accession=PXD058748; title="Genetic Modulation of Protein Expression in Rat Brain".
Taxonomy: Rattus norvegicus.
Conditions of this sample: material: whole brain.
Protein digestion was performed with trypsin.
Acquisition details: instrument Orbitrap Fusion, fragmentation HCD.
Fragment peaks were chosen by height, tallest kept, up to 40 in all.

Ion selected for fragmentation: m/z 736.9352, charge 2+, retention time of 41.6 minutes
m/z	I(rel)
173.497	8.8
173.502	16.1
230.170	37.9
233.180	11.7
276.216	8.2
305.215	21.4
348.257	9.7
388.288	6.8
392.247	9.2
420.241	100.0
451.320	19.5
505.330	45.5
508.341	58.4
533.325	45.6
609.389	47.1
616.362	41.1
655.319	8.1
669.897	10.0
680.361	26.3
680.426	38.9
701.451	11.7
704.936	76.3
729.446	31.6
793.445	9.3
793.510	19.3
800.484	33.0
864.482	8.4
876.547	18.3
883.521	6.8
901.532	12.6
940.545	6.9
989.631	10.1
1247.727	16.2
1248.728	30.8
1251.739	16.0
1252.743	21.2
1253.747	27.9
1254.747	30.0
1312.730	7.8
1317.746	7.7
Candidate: [TMTpro]-DIM[Oxidation]LATGK[TMTpro]
Est. probability: 0.99
Next best: n/a
Formula: C52[13C]14H115N11[15N]4O19S | Monoisotopic mass: 1471.8565 Da | Share of listed intensity explained: 70% | Backbone bonds with an ion: 7 of 7 | Protein: Fatty acid synthase (Fasn, P12785) | Residues: 1569-1576 | Taxon: Rattus norvegicus | Neutral mass: 1471.856 Da | Order not fixed by the main ion series: none
Annotation:
- 451.320: y1 +K[TMTpro]
- 508.341: y2 +G
- 609.389: y3 +T
- 680.426: y4 +A
- 793.510: y5 +L
- 940.545: y6 +M[Oxidation]
- 420.241: b1 +[TMTpro]-D
- 533.325: b2 +I
- 680.361: b3 +M[Oxidation]
- 793.445: b4 +L
- 864.482: b5 +A
- 876.547: y6-CH4SO
- 989.631: y7-CH4SO
- 616.362: b3-CH4SO
- 729.446: b4-CH4SO
- 800.484: b5-CH4SO
- 901.532: b6-CH4SO
- 392.247: a1
- 505.330: a2
- 704.936: parent-CH4SO(2+)
- 305.215: intact tag